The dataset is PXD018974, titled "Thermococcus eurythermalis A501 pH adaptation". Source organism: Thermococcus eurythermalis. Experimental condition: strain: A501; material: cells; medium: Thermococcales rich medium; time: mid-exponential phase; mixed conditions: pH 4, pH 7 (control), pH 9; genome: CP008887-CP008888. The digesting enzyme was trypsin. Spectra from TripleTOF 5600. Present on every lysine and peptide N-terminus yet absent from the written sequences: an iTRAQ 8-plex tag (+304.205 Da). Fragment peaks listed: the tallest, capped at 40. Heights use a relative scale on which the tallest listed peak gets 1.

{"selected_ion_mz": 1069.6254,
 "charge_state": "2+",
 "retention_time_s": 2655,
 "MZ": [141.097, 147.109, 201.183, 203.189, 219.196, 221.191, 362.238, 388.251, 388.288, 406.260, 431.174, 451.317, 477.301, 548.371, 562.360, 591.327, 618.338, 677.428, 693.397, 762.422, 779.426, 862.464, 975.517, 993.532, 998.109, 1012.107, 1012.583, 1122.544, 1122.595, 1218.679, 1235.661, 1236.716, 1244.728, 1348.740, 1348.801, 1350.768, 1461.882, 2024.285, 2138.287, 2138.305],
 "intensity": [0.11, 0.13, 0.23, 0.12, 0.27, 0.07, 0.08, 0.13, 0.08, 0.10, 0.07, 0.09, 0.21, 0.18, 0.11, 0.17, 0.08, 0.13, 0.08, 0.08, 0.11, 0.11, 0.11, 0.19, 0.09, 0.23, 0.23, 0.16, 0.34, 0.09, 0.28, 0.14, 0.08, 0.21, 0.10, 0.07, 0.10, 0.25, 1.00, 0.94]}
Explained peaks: 548.371 is y2 +KP; 677.428 is y3 +E; 406.260 is b1 +T; 477.301 is b2 +A; 591.327 is b3 +N; 779.426 is b5 +TS; 993.532 is b7 +TI; 1122.595 is b8 +E; 1235.661 is b9 +I; 1348.740 is b10 +I; 1461.882 is b11 +L; 1012.107 is b13 2+ +EK; 762.422 is b5-NH3; 862.464 is b6-H2O; 975.517 is b7-H2O; 1218.679 is b9-NH3
ID: TANTSTIEIILEKP (prob. 99%)
Calculated monoisotopic mass: 2137.2456 Da | Error: -4.4 ppm | Matched intensity: 36% | Backbone bonds with an ion: 11 of 13 | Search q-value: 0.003 | Neutral mass: 2137.236 Da | Order not shown by the fragments: T4-S5, T6-I7